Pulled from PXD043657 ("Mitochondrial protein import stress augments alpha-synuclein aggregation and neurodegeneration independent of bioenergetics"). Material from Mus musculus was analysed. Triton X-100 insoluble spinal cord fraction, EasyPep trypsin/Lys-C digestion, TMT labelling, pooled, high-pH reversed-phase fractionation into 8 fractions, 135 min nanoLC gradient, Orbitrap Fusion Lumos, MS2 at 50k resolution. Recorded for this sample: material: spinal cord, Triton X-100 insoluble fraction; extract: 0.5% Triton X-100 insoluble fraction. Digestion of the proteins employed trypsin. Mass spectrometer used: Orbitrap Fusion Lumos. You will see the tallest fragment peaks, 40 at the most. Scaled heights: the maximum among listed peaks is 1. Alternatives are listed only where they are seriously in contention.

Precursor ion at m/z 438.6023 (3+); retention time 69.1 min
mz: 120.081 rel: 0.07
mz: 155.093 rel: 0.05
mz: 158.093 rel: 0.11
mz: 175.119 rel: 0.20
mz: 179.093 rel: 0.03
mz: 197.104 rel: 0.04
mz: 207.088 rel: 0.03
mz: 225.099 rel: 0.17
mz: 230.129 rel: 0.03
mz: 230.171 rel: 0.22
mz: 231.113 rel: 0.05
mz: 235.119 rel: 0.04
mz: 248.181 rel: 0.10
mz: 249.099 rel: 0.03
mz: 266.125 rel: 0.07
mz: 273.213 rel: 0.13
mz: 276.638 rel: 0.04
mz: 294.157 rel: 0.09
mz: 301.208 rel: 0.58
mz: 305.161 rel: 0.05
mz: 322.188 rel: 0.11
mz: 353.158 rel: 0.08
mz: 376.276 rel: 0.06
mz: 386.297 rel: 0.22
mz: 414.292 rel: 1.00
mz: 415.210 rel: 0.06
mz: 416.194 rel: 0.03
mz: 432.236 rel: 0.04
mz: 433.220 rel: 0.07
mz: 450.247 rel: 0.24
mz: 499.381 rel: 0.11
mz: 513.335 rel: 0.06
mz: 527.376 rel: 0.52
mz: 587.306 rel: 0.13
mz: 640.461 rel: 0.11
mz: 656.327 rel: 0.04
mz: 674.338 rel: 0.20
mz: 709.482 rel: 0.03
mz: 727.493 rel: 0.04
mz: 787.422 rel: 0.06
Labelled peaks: y1 175.119 | y2 322.188 | y3 450.247 | y4 587.306 | y4^2 294.157 | y5 674.338 | y6 787.422 | b1 301.208 | b2 414.292 | b3 527.376 | b4 640.461 | b5 727.493 | y1-NH3 158.093 | y2-NH3 305.161 | y3-H2O 432.236 | y3-NH3 433.220 | y5-H2O 656.327 | b5-H2O 709.482 | a1 273.213 | a2 386.297 | a3 499.381 | int SH-CO 197.104 | int SH-H2O 207.088 | int SH 225.099 | int HQ 266.125 | int SHQ 353.158 | imm F 120.081 | whole tag 230.171
Candidate: (+229.16)-ALLLSHQFR
Certainty: 99%
Mods: a TMT 6/10/11-plex tag on the N-terminus
Formula: C58[13C]4H101N16[15N]O14
Monoisotopic mass: 1312.7818 Da
Precursor error: +2.5 ppm
Intensity explained: 89%
Backbone bonds with an ion: 8 of 8
Species: Mus musculus
Measured neutral mass: 1312.785 Da